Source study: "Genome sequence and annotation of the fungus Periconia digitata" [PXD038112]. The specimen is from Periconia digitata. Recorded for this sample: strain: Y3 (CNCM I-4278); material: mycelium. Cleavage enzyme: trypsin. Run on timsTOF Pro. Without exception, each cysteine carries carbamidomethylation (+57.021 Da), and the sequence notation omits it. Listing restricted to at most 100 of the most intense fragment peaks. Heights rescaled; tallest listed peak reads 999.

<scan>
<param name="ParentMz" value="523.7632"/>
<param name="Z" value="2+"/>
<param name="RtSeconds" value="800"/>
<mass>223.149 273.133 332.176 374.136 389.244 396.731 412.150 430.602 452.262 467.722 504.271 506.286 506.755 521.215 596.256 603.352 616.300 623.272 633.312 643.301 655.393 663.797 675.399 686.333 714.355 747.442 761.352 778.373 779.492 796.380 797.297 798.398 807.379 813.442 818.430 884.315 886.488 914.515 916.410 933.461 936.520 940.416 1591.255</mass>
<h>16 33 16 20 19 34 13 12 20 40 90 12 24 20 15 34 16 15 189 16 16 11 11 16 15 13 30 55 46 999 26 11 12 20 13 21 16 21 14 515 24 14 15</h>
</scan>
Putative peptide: IHYEDLTR
Estimated confidence: 0.99
Alternative assignments: nothing close
Mods: none
Molecular formula: C46H71N13O15
Theoretical neutral mass: 1045.5193 Da
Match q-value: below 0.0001
Protein match: Major facilitator superfamily (MFS) profile domain-containing protein (PDIGIT_LOCUS7237, A0A9W4UH36)
Location: 281-288
Protein's organism: Periconia digitata
Residues whose order the peaks leave open: I1-H2, L6-R8
Peaks accounted for: 389.24 y3, 504.27 y4, 633.31 y5, 796.38 y6, 616.30 y5-17, 778.37 y6-18, 916.41 y7-17, 223.15 a2, 521.22 int YEDL